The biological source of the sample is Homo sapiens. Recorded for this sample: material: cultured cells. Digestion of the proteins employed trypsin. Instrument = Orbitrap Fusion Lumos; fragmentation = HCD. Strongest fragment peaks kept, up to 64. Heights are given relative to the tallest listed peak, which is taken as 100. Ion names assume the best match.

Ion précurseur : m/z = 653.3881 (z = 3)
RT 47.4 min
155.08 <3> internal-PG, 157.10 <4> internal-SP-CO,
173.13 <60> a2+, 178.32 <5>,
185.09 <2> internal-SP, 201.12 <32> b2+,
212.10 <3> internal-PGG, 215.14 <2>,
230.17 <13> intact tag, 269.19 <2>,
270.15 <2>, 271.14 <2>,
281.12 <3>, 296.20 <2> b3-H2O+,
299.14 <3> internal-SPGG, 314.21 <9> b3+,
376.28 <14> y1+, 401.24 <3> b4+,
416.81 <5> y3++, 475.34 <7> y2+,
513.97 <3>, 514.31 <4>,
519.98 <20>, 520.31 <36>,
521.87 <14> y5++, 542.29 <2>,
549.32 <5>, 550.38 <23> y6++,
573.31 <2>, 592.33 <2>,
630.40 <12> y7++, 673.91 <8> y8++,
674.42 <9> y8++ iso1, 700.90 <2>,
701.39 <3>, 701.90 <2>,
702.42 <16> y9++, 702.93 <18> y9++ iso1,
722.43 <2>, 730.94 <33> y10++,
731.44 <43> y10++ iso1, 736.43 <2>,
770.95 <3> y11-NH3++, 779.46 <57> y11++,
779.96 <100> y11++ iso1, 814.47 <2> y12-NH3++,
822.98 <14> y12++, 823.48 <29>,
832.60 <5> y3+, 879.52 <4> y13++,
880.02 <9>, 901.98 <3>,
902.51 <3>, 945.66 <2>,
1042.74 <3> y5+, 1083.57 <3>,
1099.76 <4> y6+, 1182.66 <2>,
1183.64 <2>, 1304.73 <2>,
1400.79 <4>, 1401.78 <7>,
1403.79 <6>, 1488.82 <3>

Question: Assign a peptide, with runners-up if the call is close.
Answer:
1) SILSPGGSC[Carbamidomethyl]GPIK[TMT6plex]VK[TMT6plex]	99%

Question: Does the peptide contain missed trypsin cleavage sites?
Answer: 1 missed, following K13.

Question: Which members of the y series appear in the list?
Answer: y1, y2, y3, y5, y6, y7, y8, y9, y10, y11, y12 and y13.